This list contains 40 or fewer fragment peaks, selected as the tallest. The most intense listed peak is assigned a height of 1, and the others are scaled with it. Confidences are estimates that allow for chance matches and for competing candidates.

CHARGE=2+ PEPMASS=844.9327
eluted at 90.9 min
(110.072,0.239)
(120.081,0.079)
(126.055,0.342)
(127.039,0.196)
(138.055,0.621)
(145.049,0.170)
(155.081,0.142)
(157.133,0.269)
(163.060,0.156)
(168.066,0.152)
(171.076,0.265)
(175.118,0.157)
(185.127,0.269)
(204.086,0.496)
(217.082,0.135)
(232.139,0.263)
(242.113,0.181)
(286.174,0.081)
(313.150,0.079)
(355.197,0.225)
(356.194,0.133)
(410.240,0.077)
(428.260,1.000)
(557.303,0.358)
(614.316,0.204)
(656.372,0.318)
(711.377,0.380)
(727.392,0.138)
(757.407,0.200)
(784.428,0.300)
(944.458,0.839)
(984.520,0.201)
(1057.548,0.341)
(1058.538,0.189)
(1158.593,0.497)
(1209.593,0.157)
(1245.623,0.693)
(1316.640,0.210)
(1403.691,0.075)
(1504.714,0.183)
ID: ALTSASTLC[+57.0215]QVEPVGR, probability 0.99
Monoisotopic mass: 1687.8563 Da; Share of listed intensity explained: 55%; From protein: DnaJ homolog subfamily C member 2 (DNAJC2, Q99543); Precursor neutral mass: 1687.851 Da
Ion assignments:
(110.072,0.239) [?]
(120.081,0.079) [?]
(126.055,0.342) [?]
(127.039,0.196) [?]
(138.055,0.621) [?]
(145.049,0.170) [?]
(155.081,0.142) [?]
(157.133,0.269) [a2]
(163.060,0.156) [?]
(168.066,0.152) [?]
(171.076,0.265) [?]
(175.118,0.157) [y1]
(185.127,0.269) [b2]
(204.086,0.496) [?]
(217.082,0.135) [?]
(232.139,0.263) [y2]
(242.113,0.181) [?]
(286.174,0.081) [b3]
(313.150,0.079) [?]
(355.197,0.225) [b4-H2O]
(356.194,0.133) [?]
(410.240,0.077) [?]
(428.260,1.000) [y4]
(557.303,0.358) [y5]
(614.316,0.204) [b7-H2O]
(656.372,0.318) [y6]
(711.377,0.380) [?]
(727.392,0.138) [b8-H2O]
(757.407,0.200) [?]
(784.428,0.300) [y7]
(944.458,0.839) [y8]
(984.520,0.201) [?]
(1057.548,0.341) [y9]
(1058.538,0.189) [?]
(1158.593,0.497) [y10]
(1209.593,0.157) [?]
(1245.623,0.693) [y11]
(1316.640,0.210) [?]
(1403.691,0.075) [y13]
(1504.714,0.183) [?]

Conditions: Sample from Homo sapiens. The sample: material: cultured cells; method: SILAC triplex (light, medium, heavy), Q Exactive HCD DDA; mixed cell types: embryonic stem cells, embryonic stem cell-derived MSC, bone marrow-derived MSC; extract: chromatin-bound protein fraction; fraction: 7. The experiment used HCD for fragmentation.